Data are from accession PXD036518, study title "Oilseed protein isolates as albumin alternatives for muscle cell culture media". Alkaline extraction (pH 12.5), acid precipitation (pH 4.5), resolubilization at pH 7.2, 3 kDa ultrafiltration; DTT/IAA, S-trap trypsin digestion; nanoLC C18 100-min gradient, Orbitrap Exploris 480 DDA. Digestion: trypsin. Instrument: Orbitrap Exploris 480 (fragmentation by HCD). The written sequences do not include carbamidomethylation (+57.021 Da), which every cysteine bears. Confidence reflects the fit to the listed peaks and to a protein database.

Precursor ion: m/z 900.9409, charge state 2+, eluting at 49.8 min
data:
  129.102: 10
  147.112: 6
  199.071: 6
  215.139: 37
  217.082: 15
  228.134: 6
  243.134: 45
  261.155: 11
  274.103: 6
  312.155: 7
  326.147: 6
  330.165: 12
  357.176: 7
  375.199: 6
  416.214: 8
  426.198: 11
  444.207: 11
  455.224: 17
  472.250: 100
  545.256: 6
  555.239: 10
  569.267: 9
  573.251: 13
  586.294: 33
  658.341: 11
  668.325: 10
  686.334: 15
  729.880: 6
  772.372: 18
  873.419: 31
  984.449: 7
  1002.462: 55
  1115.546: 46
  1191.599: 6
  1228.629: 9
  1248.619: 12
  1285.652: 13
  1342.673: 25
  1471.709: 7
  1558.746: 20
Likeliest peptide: IESEGGLIETWNPNNK, high, 99%
Modifications: none; Calculated mass: 1799.8690 Da; Precursor error: -1.0 ppm; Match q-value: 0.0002; Taxon: Glycine max; Observed mass: 1799.867 Da
Annotation: 129.102 -> y1-H2O | 147.112 -> y1 | 199.071 -> internal ES-H2O | 215.139 -> a2 | 217.082 -> internal ES | 228.134 -> internal GGL | 243.134 -> b2 | 261.155 -> y2 | 274.103 -> internal SEG | 312.155 -> b3-H2O | 326.147 -> internal NPN | 330.165 -> b3 | 357.176 -> internal EGGL | 375.199 -> y3 | 455.224 -> y4-NH3 | 472.250 -> y4 | 545.256 -> a6 | 555.239 -> b6-H2O | 569.267 -> y5-NH3 | 573.251 -> b6 | 586.294 -> y5 | 658.341 -> a7 | 668.325 -> b7-H2O | 686.334 -> b7 | 772.372 -> y6 | 873.419 -> y7 | 984.449 -> y8-H2O | 1002.462 -> y8 | 1115.546 -> y9 | 1228.629 -> y10 | 1285.652 -> y11 | 1342.673 -> y12 | 1471.709 -> y13 | 1558.746 -> y14